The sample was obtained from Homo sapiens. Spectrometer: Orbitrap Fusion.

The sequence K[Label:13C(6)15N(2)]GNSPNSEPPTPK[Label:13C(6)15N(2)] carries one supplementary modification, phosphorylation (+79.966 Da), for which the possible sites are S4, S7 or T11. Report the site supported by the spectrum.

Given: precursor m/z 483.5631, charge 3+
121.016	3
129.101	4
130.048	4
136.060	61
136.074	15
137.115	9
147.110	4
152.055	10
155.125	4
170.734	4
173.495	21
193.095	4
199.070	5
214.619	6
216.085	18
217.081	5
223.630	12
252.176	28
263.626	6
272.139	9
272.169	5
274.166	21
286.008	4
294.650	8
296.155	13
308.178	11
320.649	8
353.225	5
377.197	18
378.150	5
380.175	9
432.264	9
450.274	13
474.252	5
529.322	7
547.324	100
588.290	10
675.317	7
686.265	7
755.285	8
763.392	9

The site is S4, that is, K[Label:13C(6)15N(2)]GNS[Phospho]PNSEPPTPK[Label:13C(6)15N(2)]. There is a fit between b6 at 686.265 and y7 at 763.392 and S4, and none between b6 at 686.265 and y7 at 763.392 and S7. The ions y5++ at 274.166, y4 at 450.274 and y5 at 547.324 fit S4 and not T11.

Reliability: 99%
Annotation:
m/z 137.12: y1-H2O
m/z 155.13: y1
m/z 199.07: internal SE-H2O
m/z 217.08: internal SE
m/z 252.18: y2
m/z 274.17: y5++
m/z 294.65: b6-H3PO4++
m/z 296.16: internal PPT
m/z 308.18: b3
m/z 353.23: y3
m/z 377.20: b4-H3PO4
m/z 378.15: b7-H2O++
m/z 432.26: y4-H2O
m/z 450.27: y4
m/z 474.25: b5-H3PO4
m/z 547.32: y5
m/z 588.29: b6-H3PO4
m/z 675.32: b7-H3PO4
m/z 686.27: b6
m/z 755.29: b7-H2O
m/z 763.39: y7